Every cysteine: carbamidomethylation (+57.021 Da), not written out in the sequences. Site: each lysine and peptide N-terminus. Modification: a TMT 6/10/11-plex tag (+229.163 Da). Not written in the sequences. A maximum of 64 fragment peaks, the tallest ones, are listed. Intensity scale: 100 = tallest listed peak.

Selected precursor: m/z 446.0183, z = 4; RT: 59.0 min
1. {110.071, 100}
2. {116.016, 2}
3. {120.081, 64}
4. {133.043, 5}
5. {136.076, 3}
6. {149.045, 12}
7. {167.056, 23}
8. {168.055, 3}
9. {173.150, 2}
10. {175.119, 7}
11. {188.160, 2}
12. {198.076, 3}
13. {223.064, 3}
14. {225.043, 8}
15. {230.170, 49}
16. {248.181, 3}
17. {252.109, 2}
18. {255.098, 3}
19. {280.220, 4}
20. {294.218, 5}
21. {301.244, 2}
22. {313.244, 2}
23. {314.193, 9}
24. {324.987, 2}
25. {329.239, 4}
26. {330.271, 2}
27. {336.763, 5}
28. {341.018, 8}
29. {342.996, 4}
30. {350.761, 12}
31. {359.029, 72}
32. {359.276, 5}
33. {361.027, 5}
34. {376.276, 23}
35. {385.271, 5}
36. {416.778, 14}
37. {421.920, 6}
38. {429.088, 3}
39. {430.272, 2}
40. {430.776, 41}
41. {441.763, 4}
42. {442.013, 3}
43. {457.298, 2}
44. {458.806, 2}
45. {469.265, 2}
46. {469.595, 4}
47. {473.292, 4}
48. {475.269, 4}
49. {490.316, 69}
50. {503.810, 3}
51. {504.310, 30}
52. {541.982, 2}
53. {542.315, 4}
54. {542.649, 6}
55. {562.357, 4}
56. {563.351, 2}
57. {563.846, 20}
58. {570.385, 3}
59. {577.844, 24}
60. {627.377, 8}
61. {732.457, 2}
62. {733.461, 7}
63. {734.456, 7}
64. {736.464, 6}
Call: KLCFFHNK - secure
Modifications: only the fixed ones; Chemical formula: C75[13C]12H136N17[15N]3O17S; Mass error: +0.8 ppm; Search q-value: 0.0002; Source protein: Afamin (AFM, A0A8I3NCZ8); Location: 122-129; Protein's organism: Canis lupus; Order not shown by the fragments: none
Interpreted peaks:
376.276 → y1 +K
490.316 → y2 +N
627.377 → y3 +H
314.193 → y3²⁺
294.218 → b1²⁺ +K
350.761 → b2²⁺ +L
430.776 → b3²⁺ +C
504.310 → b4²⁺ +F
577.844 → b5²⁺ +F
469.265 → b7³⁺ +HN
473.292 → y2-NH3
441.763 → prec-NH3⁴⁺
252.109 → internal-HN
110.071 → H immonium
120.081 → F immonium
133.043 → C(cam) immonium
230.170 → cleaved tag
442.013 → prec-NH3⁴⁺ iso1
469.595 → b7³⁺ iso1

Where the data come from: Sample species: Canis lupus. The sample: material: serum. The protease here was trypsin. Spectra were acquired on Q Exactive.